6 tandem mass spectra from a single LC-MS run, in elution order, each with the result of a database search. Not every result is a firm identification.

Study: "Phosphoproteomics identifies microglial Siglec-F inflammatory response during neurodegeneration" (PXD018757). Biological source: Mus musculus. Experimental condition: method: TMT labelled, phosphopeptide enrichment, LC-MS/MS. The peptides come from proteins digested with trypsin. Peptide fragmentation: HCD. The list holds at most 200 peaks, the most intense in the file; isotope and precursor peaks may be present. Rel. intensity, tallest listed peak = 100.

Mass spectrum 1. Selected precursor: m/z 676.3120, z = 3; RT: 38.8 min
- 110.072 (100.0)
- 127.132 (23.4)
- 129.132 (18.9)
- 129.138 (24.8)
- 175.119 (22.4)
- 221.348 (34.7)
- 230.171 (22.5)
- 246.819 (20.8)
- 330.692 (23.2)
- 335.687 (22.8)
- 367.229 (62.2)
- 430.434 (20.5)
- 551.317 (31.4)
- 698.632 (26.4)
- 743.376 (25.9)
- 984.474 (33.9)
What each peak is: 110.07 (imm. H), 127.13 (reporter ion), 129.13 (reporter ion), 129.14 (reporter ion), 175.12 (y1), 230.17 (tag ion), 335.69 (b4-H2O++), 367.23 (b1), 551.32 (b3), 743.38 (y7), 984.47 (y10)
Top candidate: [+229.1629]-HPSHSTS[+79.9663]PSGPGDEVAR, probability 45%; else [+229.1629]-HPS[+79.9663]HSTSPSGPGDEVAR, probability 20%; else [+229.1629]-HPSHS[+79.9663]TSPSGPGDEVAR, probability 15%; else [+229.1629]-HPSHST[+79.9663]SPSGPGDEVAR, probability 5%
Too few site-determining ions to place the modification firmly.

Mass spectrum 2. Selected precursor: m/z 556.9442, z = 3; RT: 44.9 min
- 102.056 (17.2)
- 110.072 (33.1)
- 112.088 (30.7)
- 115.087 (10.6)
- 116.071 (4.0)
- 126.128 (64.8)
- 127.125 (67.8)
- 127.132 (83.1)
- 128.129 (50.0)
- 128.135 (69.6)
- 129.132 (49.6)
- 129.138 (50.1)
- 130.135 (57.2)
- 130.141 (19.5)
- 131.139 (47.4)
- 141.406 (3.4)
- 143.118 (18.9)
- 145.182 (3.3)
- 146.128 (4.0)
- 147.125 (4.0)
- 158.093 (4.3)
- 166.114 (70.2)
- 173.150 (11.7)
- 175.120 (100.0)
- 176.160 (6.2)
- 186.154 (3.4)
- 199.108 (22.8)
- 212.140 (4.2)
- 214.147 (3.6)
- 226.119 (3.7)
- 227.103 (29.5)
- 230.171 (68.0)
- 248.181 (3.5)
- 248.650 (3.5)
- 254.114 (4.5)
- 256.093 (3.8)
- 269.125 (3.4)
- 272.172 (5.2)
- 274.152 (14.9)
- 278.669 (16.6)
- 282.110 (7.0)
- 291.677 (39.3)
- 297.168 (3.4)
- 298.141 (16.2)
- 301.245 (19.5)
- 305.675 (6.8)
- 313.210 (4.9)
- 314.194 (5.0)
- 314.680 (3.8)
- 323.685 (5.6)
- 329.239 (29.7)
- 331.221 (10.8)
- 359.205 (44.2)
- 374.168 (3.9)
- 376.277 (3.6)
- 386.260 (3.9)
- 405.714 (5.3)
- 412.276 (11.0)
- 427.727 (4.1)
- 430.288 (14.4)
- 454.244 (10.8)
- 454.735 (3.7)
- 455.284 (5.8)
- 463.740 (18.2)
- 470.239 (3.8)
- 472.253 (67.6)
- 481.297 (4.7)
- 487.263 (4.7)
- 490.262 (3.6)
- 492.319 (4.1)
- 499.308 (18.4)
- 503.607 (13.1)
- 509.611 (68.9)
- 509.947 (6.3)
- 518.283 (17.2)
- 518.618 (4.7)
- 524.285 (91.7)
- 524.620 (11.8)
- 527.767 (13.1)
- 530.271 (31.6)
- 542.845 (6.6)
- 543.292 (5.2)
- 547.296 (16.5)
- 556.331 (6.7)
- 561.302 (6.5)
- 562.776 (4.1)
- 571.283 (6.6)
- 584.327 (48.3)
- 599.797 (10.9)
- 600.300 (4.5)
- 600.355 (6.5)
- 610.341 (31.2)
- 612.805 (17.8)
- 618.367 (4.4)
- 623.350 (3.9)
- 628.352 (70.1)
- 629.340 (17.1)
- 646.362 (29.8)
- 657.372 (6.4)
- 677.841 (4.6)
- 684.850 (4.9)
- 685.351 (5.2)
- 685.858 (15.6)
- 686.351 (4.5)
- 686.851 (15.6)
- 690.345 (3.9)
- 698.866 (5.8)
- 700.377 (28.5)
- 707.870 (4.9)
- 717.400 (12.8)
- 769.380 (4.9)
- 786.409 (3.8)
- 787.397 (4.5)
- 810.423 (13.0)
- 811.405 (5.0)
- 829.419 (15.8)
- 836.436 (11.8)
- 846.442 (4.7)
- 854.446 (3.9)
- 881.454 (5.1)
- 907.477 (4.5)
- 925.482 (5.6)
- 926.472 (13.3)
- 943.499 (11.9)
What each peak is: 102.06 (imm. E), 112.09 (imm. R-NH3), 126.13 (reporter ion), 127.13 (reporter ion), 127.13 (reporter ion), 128.13 (reporter ion), 128.14 (reporter ion), 129.13 (reporter ion), 129.14 (reporter ion), 130.14 (reporter ion), 130.14 (reporter ion), 131.14 (reporter ion), 158.09 (y1-NH3), 166.11 (y2++), 175.12 (y1), 199.11 (internal-EP-CO), 227.10 (internal-EP), 230.17 (tag ion), 274.15 (y4++), 298.14 (internal-PEA), 301.25 (a1), 313.21 (y2-H2O), 314.19 (y2-NH3), 314.68 (y5-H2O++), 323.69 (y5++), 329.24 (b1), 331.22 (y2), 359.21 (y6++), 412.28 (b2-H2O), 430.29 (b2), 463.74 (y8-NH3++), 472.25 (y8++), 499.31 (b3-H3PO4), 524.29 (p-H3PO4+++), 524.62 (p-H3PO4+++ isotope), 527.77 (y9-H2O++), 530.27 (y4-NH3), 547.30 (y4), 571.28 (y10-H3PO4++), 628.35 (b4-H3PO4), 629.34 (y5-NH3), 646.36 (y5), 698.87 (b11-H3PO4++), 700.38 (y6-NH3), 717.40 (y6), 829.42 (y7-NH3), 846.44 (y7), 854.45 (b6-H3PO4), 925.48 (b7-H3PO4), 926.47 (y8-NH3), 943.50 (y8)
Top candidate: [+229.1629]-VTS[+79.9663]EPEAVSERR, probability 98%

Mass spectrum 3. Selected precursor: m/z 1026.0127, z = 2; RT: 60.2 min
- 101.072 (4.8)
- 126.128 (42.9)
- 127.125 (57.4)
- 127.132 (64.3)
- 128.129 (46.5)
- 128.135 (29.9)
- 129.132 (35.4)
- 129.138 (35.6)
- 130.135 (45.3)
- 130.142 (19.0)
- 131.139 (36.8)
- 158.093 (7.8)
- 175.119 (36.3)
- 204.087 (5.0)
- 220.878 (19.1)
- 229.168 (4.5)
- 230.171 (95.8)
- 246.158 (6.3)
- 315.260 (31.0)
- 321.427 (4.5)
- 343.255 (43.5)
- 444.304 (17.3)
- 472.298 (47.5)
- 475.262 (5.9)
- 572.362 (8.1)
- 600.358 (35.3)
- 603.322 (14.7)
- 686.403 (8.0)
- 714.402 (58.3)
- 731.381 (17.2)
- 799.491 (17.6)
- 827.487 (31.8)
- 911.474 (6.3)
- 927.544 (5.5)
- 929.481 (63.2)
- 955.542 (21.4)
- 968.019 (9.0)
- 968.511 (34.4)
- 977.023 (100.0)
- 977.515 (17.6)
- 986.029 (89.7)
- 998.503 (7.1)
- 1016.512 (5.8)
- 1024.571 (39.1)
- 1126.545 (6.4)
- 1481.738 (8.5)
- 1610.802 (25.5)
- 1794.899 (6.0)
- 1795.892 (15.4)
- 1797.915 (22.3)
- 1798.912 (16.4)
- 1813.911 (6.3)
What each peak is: 101.07 (imm. Q), 126.13 (reporter ion), 127.13 (reporter ion), 127.13 (reporter ion), 128.13 (reporter ion), 128.14 (reporter ion), 129.13 (reporter ion), 129.14 (reporter ion), 130.14 (reporter ion), 130.14 (reporter ion), 131.14 (reporter ion), 158.09 (y1-NH3), 175.12 (y1), 230.17 (tag ion), 246.16 (y2), 315.26 (a1), 343.26 (b1), 444.30 (a2), 472.30 (b2), 475.26 (y4), 572.36 (a3), 600.36 (b3), 603.32 (y5), 686.40 (a4), 714.40 (b4), 731.38 (y6), 799.49 (a5), 827.49 (b5), 911.47 (y8-H2O), 927.54 (a6), 929.48 (y8), 955.54 (b6), 977.02 (p-H3PO4++), 998.50 (y9-H3PO4), 1481.74 (y13-H3PO4), 1610.80 (y14-H3PO4)
Top candidate: [+229.1629]-IEQNLQS[+79.9663]PTQQQTAR, probability 99%

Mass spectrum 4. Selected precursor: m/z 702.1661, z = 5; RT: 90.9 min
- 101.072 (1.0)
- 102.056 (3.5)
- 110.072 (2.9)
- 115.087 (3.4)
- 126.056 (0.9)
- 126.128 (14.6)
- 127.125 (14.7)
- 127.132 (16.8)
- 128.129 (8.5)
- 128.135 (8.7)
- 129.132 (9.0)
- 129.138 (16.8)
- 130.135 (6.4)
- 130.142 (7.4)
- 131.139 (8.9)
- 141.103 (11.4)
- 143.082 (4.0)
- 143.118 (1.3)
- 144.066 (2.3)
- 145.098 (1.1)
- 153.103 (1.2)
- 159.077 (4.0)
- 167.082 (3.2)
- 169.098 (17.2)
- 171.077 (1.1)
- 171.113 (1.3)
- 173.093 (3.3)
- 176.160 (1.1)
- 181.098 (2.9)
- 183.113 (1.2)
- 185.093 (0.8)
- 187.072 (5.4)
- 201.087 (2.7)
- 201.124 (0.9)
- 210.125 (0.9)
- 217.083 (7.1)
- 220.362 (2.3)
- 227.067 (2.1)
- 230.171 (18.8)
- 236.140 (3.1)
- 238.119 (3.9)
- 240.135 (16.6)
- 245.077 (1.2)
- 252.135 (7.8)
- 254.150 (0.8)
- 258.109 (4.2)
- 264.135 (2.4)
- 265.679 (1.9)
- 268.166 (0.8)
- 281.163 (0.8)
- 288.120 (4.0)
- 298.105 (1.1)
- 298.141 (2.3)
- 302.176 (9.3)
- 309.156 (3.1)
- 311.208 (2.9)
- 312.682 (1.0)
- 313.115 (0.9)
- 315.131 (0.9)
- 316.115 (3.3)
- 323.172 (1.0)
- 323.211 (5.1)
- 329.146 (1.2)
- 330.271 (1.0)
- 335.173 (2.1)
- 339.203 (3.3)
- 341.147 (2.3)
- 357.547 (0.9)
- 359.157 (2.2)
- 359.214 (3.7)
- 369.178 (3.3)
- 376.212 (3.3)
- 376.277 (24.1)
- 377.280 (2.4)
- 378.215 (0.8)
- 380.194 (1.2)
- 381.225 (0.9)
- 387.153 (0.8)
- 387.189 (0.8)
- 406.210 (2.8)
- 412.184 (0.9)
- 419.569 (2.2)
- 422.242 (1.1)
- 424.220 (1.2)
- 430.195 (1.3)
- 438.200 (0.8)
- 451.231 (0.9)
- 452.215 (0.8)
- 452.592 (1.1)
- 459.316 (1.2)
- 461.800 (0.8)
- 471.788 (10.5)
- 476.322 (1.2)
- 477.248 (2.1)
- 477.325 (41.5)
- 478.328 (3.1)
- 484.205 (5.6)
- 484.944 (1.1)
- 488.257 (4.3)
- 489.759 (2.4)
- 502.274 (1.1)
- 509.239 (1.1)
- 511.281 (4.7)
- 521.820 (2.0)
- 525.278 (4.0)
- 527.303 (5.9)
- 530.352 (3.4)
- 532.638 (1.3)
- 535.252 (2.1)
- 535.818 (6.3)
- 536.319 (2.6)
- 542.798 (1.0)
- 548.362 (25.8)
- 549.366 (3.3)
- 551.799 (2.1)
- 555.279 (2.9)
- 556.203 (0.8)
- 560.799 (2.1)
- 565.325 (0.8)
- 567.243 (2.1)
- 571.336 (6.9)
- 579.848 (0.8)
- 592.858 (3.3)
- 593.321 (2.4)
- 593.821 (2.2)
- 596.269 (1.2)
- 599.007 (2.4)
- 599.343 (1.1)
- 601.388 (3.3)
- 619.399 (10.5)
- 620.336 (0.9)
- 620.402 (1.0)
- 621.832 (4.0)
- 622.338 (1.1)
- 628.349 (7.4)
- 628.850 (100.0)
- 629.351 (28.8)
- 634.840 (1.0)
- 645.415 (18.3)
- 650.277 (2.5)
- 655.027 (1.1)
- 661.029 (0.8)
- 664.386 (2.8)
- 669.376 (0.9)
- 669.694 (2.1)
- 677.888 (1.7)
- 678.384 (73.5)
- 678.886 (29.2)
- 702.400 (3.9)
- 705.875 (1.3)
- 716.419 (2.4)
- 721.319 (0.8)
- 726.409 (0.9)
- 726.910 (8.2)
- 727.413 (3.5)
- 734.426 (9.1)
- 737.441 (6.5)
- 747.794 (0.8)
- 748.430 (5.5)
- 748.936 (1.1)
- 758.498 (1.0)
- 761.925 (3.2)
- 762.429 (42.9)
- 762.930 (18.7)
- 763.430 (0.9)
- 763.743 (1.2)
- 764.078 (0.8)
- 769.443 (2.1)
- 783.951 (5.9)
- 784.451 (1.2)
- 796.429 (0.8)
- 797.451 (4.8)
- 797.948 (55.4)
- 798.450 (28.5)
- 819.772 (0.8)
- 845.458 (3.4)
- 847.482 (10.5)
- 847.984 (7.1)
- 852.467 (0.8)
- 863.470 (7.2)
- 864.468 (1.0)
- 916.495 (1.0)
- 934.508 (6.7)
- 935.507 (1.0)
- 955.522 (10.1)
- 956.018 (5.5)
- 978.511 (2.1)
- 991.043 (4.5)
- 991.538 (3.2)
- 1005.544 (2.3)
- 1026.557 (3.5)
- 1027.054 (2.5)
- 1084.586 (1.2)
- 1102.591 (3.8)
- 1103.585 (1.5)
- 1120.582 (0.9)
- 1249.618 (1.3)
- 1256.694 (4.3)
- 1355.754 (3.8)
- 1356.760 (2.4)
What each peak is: 101.07 (imm. Q), 102.06 (imm. E), 115.09 (internal-AA-CO), 126.13 (reporter ion), 127.13 (reporter ion), 127.13 (reporter ion), 128.13 (reporter ion), 128.14 (reporter ion), 129.13 (reporter ion), 129.14 (reporter ion), 130.14 (reporter ion), 130.14 (reporter ion), 131.14 (reporter ion), 141.10 (internal-PA-CO), 143.08 (internal-AA), 143.12 (internal-AV-CO), 145.10 (internal-AT-CO), 159.08 (internal-AD-CO), 169.10 (internal-PA), 171.11 (internal-AV), 173.09 (internal-AT), 183.11 (internal-VT-H2O), 187.07 (internal-AD), 201.09 (internal-AE), 201.12 (internal-VT), 217.08 (internal-TD), 227.07 (internal-ED-H2O), 230.17 (tag ion), 240.14 (internal-PAA), 245.08 (internal-ED), 258.11 (internal-DAA), 265.68 (y3-H2O++), 268.17 (internal-VPA), 288.12 (internal-TDA), 298.11 (internal-AED-H2O), 315.13 (internal-QAD), 316.12 (internal-AED), 329.15 (internal-DAAA), 339.20 (internal-VPAA), 359.16 (internal-TDAA), 359.21 (b1), 369.18 (internal-PAAE), 376.28 (y1), 377.28 (y1 isotope), 387.15 (internal-AAED), 387.19 (internal-AVTD), 459.32 (y2-H2O), 471.79 (b4++), 477.33 (y2), 478.33 (y2 isotope), 484.21 (internal-PAAED), 488.26 (b2), 527.30 (b5-NH3++), 530.35 (y3-H2O), 535.82 (b5++), 536.32 (b5++ isotope), 542.80 (y9-H2O++), 548.36 (y3), 549.37 (y3 isotope), 551.80 (y9++), 555.28 (internal-PAAVTD), 571.34 (b6++), 593.32 (y10-H3PO4++), 593.82 (y10-H3PO4++ isotope), 601.39 (y4-H2O), 619.40 (y4), 620.34 (b7-NH3++), 620.40 (y4 isotope), 628.85 (b7++), 629.35 (b7++ isotope), 669.38 (b8-H2O++), 678.38 (b8++), 678.89 (b8++ isotope), 716.42 (y5-H2O), 726.91 (b9++), 727.41 (b9++ isotope), 734.43 (y5), 762.43 (b10++), 762.93 (b10++ isotope), 763.43 (b10++ 2nd isotope), 769.44 (internal-PK[+229.1629]QAD), 797.95 (b11++), 798.45 (b11++ isotope), 845.46 (y6-H2O), 847.48 (b12++), 847.98 (b12++ isotope), 863.47 (y6), 864.47 (y6 isotope), 916.50 (y7-H2O), 934.51 (y7), 935.51 (y7 isotope), 955.52 (b14++), 956.02 (b14++ isotope), 991.04 (b15++), 991.54 (b15++ isotope), 1005.54 (y8), 1026.56 (b16++), 1027.05 (b16++ isotope), 1084.59 (y9-H2O), 1102.59 (y9), 1103.59 (y9 isotope), 1256.69 (b7), 1355.75 (b8), 1356.76 (b8 isotope)
Top candidate: [+229.1629]-EEPK[+229.1629]QADVPAAVTDAAATT[+79.9663]PAAEDAATK[+229.1629], probability 95%; else [+229.1629]-EEPK[+229.1629]QADVPAAVTDAAAT[+79.9663]TPAAEDAATK[+229.1629], probability 5%
Too few site-determining ions to place the modification firmly.

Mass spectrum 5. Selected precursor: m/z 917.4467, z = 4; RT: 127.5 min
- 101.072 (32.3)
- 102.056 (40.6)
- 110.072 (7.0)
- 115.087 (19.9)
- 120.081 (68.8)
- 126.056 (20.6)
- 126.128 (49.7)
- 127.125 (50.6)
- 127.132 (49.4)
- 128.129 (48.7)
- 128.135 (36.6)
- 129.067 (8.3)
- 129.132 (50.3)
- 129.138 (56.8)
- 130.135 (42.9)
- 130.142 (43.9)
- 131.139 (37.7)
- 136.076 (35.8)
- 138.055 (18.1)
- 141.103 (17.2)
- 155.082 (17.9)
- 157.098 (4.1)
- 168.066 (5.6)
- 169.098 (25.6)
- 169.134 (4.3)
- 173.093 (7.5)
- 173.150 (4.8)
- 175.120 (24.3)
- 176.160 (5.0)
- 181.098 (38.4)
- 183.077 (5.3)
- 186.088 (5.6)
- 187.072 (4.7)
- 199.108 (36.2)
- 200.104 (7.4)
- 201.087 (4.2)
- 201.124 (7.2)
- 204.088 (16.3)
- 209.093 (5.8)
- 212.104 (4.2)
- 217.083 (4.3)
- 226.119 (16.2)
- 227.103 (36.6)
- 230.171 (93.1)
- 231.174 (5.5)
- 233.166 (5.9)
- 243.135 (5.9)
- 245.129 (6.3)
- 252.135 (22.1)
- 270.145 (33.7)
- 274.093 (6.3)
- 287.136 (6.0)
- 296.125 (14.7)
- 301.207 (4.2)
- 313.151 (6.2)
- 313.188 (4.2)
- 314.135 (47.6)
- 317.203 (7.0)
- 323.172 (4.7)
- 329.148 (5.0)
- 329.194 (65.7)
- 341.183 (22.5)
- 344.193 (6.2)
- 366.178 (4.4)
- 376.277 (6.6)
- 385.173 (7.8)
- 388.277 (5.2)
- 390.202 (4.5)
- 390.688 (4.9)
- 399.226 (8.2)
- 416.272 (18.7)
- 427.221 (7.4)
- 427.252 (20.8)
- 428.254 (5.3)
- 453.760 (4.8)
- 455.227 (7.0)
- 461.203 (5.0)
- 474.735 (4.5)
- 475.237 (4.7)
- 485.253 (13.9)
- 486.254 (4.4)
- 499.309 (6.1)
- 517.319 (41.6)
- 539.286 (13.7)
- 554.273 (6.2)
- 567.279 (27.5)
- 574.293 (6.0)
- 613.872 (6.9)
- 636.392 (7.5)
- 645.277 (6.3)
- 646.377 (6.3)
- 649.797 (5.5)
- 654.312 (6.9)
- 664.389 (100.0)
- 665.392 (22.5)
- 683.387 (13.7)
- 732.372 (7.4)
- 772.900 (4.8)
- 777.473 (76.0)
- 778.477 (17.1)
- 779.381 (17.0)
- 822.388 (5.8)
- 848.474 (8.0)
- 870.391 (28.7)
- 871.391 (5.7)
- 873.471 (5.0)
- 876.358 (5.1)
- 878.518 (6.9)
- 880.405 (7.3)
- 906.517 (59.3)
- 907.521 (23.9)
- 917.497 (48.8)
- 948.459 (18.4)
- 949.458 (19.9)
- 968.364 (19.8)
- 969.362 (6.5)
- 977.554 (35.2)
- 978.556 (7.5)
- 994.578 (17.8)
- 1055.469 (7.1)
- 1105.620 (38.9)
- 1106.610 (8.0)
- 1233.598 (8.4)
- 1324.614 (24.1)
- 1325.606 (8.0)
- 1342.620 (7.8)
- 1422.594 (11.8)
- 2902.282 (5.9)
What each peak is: 101.07 (imm. Q), 102.06 (imm. E), 120.08 (imm. F), 126.13 (reporter ion), 127.13 (reporter ion), 127.13 (reporter ion), 128.13 (reporter ion), 128.14 (reporter ion), 129.13 (reporter ion), 129.14 (reporter ion), 130.14 (reporter ion), 130.14 (reporter ion), 131.14 (reporter ion), 175.12 (y1), 230.17 (tag ion), 231.17 (tag ion isotope), 252.14 (internal-PTA-H2O), 270.15 (internal-PTA), 287.14 (internal-TGQ), 296.13 (internal-PTD-H2O), 313.15 (internal-PQS), 314.14 (internal-PTD), 317.20 (b1), 329.15 (internal-EAQ), 329.19 (y3), 341.18 (internal-PTAA), 385.17 (internal-APTD), 388.28 (a2), 390.20 (internal-FIE), 416.27 (b2), 427.22 (internal-PTDI), 455.23 (internal-PATGQ), 499.31 (b3-H2O), 517.32 (b3), 539.29 (internal-PTAAPT), 567.28 (internal-PEPTAA), 574.29 (internal-PTDIF), 636.39 (a4), 645.28 (y6-H3PO4), 646.38 (b4-H2O), 664.39 (b4), 665.39 (b4 isotope), 777.47 (b5), 778.48 (b5 isotope), 870.39 (y8-H3PO4), 871.39 (y8-H3PO4 isotope), 878.52 (a6), 906.52 (b6), 907.52 (b6 isotope), 949.46 (y18-H3PO4++), 968.36 (y8), 969.36 (y8 isotope), 977.55 (b7), 978.56 (b7 isotope), 1055.47 (y10-H3PO4), 1105.62 (b8), 1324.61 (y13-H3PO4), 1325.61 (y13-H3PO4 isotope), 1422.59 (y13)
Top candidate: [+229.1629]-SVTFIEAQPEPTAAPTDIFPATGQPQSC[+57.0215]S[+79.9663]PGR, probability 75%; else [+229.1629]-SVTFIEAQPEPTAAPTDIFPATGQPQS[+79.9663]C[+57.0215]SPGR, probability 15%
Too few site-determining ions to place the modification firmly.

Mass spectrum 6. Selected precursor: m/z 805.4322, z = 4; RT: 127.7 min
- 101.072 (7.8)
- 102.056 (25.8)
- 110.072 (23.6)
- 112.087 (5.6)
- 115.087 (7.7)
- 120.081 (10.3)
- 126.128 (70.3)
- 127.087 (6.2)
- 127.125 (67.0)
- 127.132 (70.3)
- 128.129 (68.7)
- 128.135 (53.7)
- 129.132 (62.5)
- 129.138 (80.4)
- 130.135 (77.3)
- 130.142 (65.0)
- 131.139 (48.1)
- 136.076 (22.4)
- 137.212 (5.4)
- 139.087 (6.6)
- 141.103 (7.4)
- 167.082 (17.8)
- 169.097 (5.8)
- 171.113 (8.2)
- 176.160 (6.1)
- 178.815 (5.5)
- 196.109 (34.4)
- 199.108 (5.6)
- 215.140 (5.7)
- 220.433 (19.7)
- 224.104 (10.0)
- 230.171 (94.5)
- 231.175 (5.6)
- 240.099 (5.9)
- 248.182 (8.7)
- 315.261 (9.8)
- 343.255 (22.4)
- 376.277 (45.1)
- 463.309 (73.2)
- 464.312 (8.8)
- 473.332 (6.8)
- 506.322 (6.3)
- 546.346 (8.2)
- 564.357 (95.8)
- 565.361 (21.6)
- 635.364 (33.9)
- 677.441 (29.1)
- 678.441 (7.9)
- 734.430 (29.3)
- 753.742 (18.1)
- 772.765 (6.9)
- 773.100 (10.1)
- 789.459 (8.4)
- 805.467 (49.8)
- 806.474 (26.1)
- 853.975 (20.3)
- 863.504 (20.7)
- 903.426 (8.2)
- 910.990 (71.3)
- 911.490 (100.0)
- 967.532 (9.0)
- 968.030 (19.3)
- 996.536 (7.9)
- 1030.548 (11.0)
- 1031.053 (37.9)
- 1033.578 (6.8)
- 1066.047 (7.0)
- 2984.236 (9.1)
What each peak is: 102.06 (imm. E), 126.13 (reporter ion), 127.13 (reporter ion), 127.13 (reporter ion), 128.13 (reporter ion), 128.14 (reporter ion), 129.13 (reporter ion), 129.14 (reporter ion), 130.14 (reporter ion), 130.14 (reporter ion), 131.14 (reporter ion), 136.08 (imm. Y), 171.11 (internal-VA), 199.11 (internal-PT), 215.14 (internal-LT), 230.17 (tag ion), 231.18 (tag ion isotope), 315.26 (a1), 343.26 (b1), 376.28 (y1), 463.31 (y2), 464.31 (y2 isotope), 506.32 (b2), 546.35 (y3-H2O), 564.36 (y3), 565.36 (y3 isotope), 635.36 (b3), 677.44 (y4), 678.44 (y4 isotope), 734.43 (b4), 789.46 (y5-NH3), 863.50 (y6), 910.99 (b12++), 911.49 (b12++ isotope), 967.53 (b13++), 968.03 (b13++ isotope), 1030.55 (b15-H3PO4++), 1033.58 (b7)
Top candidate: [+229.1629]-LYEVAIDGK[+229.1629]EEDLGS[+79.9663]PTGELTSK[+229.1629], probability 85%; else [+229.1629]-LYEVAIDGK[+229.1629]EEDLGSPT[+79.9663]GELTSK[+229.1629], probability 5%
Too few site-determining ions to place the modification firmly.